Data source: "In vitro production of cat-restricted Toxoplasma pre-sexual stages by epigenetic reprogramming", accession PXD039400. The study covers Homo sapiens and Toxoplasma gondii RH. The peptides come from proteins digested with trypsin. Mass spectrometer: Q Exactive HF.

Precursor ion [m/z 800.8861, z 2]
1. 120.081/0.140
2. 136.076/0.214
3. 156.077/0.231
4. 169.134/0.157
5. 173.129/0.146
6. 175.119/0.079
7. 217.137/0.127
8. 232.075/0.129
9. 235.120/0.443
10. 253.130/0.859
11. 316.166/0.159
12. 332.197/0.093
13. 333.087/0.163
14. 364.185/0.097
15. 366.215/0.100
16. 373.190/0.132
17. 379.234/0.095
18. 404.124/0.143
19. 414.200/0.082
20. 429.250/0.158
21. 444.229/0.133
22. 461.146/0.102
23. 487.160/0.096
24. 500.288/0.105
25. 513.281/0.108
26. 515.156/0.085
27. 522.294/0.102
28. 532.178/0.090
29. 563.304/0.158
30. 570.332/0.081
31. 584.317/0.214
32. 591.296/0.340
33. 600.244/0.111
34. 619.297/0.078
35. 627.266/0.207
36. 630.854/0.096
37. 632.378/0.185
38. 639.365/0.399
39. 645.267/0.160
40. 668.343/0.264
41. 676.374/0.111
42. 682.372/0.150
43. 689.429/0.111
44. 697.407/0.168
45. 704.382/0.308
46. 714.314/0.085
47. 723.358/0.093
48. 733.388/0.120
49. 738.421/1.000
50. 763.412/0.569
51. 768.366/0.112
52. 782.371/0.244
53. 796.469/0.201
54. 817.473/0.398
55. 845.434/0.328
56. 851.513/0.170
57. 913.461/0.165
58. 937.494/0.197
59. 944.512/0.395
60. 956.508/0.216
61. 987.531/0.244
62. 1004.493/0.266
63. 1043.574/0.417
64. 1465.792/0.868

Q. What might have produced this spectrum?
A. AC(+57.02)GDQLC(+57.02)VLAFLPH
Chance of being right: 0.99
Other possibilities: none found

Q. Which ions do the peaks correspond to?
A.
* 156.077 = y_1
* 253.130 = y_2
* 366.215 = y_3
* 513.281 = y_4
* 584.317 = y_5
* 697.407 = y_6
* 796.469 = y_7
* 956.508 = y_8
* 232.075 = b_2
* 404.124 = b_4
* 532.178 = b_5
* 645.267 = b_6
* 235.120 = y_2-H2O
* 515.156 = b_5-NH3
* 627.266 = b_6-H2O
* 332.197 = internal-LAF
* 333.087 = internal-C(+57.02)GD
* 373.190 = internal-LC(+57.02)V
* 414.200 = internal-GDQL
* 429.250 = internal-AFLP
* 444.229 = internal-C(+57.02)VLA
* 461.146 = internal-C(+57.02)GDQ
* 120.081 = immonium F

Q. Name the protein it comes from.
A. protein disulfide-isomerase (TGVEG_249270, A0A125YVQ8, Toxoplasma gondii), residues 416 to 429 (not unique: other genes encoding it, 1).

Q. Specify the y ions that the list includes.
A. y1, y2, y3, y4, y5, y6, y7 and y8.

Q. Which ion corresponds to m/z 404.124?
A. m/z 404.124 is identified as b_4, representing the first 4 residues (ACGD), charge 1+.